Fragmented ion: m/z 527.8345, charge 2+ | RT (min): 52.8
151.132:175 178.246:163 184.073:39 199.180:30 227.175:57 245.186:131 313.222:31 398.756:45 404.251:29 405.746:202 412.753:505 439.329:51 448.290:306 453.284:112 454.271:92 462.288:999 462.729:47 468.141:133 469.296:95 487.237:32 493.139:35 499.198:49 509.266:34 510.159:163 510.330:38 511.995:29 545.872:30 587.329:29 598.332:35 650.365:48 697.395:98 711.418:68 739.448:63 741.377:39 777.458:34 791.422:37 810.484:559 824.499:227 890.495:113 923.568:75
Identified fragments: 227.18 is y2-H2O, 245.19 is y2, 405.75 is b8++, 439.33 is y4-H2O, 453.28 is b9-H2O++, 462.29 is b9++, 469.30 is y9-H2O++, 598.33 is b6, 697.40 is b7, 810.48 is b8, 923.57 is b9
Hits:
1. VPRSASVLLL | fairly confident
Molecular formula: C48H87N13O13; Theoretical neutral mass: 1053.6546 Da; Explained intensity: 48%; Protein: Transmembrane emp24 domain-containing protein 3 (TMED3, Q9Y3Q3); Location: 5-14; Protein's organism: Homo sapiens; Order not fixed by the main ion series: V1-S6

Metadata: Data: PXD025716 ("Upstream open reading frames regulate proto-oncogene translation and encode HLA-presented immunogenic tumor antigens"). The sample originates from Homo sapiens. Sample conditions: material: CD34-enriched hematopoietic progenitor cells from mobilized blood; clinical group: benign (no hematological malignancy); extract: HLA class I peptides (W6/32 immunoaffinity); method: nano-LC-MS/MS, Orbitrap Fusion Lumos, CID, positive. Measurement was carried out with no protease digestion. Peptides were fragmented with CID.